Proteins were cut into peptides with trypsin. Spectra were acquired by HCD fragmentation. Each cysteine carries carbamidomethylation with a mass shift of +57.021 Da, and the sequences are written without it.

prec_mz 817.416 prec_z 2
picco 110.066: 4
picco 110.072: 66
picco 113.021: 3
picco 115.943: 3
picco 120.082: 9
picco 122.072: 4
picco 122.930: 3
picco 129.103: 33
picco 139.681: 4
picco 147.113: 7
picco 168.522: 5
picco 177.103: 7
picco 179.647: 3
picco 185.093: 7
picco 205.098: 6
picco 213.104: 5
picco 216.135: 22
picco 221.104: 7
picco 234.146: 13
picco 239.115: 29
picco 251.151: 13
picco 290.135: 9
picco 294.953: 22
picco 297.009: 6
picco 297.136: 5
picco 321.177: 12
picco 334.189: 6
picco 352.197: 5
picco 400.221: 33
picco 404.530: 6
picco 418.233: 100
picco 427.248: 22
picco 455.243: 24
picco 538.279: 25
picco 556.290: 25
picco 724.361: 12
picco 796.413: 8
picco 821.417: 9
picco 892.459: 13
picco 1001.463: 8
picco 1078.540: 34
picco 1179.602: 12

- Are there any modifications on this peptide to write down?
  None to report.

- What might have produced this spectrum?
  - GFLHTWAGMSKPSSK, probability 99%

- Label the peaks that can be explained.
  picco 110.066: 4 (n/a)
picco 110.072: 66 (imm(H))
picco 113.021: 3 (n/a)
picco 115.943: 3 (n/a)
picco 120.082: 9 (imm(F))
picco 122.072: 4 (n/a)
picco 122.930: 3 (n/a)
picco 129.103: 33 (y1-H2O)
picco 139.681: 4 (n/a)
picco 147.113: 7 (y1)
picco 168.522: 5 (n/a)
picco 177.103: 7 (a2)
picco 179.647: 3 (n/a)
picco 185.093: 7 (internal PS)
picco 205.098: 6 (b2)
picco 213.104: 5 (n/a)
picco 216.135: 22 (y2-H2O)
picco 221.104: 7 (internal HT-H2O)
picco 234.146: 13 (y2)
picco 239.115: 29 (internal HT)
picco 251.151: 13 (internal LH)
picco 290.135: 9 (n/a)
picco 294.953: 22 (n/a)
picco 297.009: 6 (n/a)
picco 297.136: 5 (n/a)
picco 321.177: 12 (y3)
picco 334.189: 6 (internal LHT-H2O)
picco 352.197: 5 (internal LHT)
picco 400.221: 33 (y4-H2O)
picco 404.530: 6 (n/a)
picco 418.233: 100 (y4)
picco 427.248: 22 (a4)
picco 455.243: 24 (b4)
picco 538.279: 25 (b5-H2O)
picco 556.290: 25 (b5)
picco 724.361: 12 (b6-H2O)
picco 796.413: 8 (n/a)
picco 821.417: 9 (y8)
picco 892.459: 13 (y9)
picco 1001.463: 8 (b9)
picco 1078.540: 34 (y10)
picco 1179.602: 12 (y11)